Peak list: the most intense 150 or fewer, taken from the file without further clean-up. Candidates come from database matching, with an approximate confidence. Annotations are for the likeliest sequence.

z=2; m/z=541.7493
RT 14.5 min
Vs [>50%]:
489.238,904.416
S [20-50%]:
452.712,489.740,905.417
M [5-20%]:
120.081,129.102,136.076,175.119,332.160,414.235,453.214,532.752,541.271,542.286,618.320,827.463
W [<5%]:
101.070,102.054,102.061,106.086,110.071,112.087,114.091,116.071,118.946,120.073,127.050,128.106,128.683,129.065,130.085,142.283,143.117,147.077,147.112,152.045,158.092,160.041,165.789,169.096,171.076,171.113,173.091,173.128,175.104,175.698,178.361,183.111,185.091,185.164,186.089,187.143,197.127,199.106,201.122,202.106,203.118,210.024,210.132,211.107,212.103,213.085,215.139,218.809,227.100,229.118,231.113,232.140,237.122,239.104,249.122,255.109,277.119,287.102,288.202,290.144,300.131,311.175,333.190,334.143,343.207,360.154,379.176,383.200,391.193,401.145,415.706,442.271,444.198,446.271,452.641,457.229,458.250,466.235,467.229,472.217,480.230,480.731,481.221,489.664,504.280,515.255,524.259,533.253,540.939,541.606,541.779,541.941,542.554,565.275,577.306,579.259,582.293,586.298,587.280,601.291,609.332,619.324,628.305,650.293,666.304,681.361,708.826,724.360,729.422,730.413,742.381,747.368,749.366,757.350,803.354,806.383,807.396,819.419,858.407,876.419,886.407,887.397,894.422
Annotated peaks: y_1+ +R at 175.12, y_2+ +G at 232.14, y_3+ +M[+15.9949] at 379.18, y_5+ +EA at 579.26, y_6+ +A at 650.29, y_7+ +V at 749.37, y_8+ +G at 806.38, b_2+ +FE at 277.12, b_3+ +G at 334.14, y_1-NH3+ at 158.09, y_5-CH4SO+ at 515.26, y_6-CH4SO+ at 586.30, y_8-CH4SO+ at 742.38, a_2+ at 249.12, immonium E at 102.05, immonium R-NH3 at 112.09, immonium F at 120.08
Suggested sequence: FEGVAEAM[+15.9949]GR (prob. 0.90)
Modifications: oxidation on M8
Molecular formula: C45H71N13O16S
Calculated mass: 1081.4862 Da
Precursor mass error: -2.0 ppm
Bonds covered: 7 of 9
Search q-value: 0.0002
Organism: Vibrio cholerae

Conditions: Derived from Vibrio cholerae O1 biovar El Tor str. N16961. Sample conditions: strain: N16961; material: membrane fraction; fraction: gel band 10. enzyme=trypsin. The mass spectrometer was Orbitrap Fusion Lumos.